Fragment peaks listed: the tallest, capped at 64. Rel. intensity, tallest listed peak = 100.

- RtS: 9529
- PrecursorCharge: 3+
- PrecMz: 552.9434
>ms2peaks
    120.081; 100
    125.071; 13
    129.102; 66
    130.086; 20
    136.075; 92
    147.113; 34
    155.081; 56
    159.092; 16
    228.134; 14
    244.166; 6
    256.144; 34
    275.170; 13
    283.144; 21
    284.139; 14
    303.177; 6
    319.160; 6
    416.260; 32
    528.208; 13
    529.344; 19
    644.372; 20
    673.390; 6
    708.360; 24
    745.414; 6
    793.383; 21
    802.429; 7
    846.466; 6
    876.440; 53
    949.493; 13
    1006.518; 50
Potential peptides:
1. ADGGYLYATTDLAAVR (90%)
Mods: none
Chemical formula: C73H113N19O25
Theoretical neutral mass: 1655.8155 Da
Error: -4.3 ppm
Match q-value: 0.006
Protein: Arginine--tRNA ligase (argS, Q88CU1)
Residues: 309-324
Organism: Pseudomonas putida
Measured neutral mass: 1655.808 Da
Order taken from the database: A1-A8, A13-R16
Interpreted peaks: 416.26 is y4, 529.34 is y5, 644.37 is y6, 745.41 is y7, 846.47 is y8, 136.08 is imm. Y

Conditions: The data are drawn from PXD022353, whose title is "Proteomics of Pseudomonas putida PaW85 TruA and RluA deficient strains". Sample: Pseudomonas putida KT2440. Recorded for this sample: strain: PaW85 (KT2440 isogenic); material: whole cells; genotype: rluA deletion; medium: M9 glucose + casamino acids; time: mid-log phase. Enzyme: trypsin. Acquired on LTQ Orbitrap XL.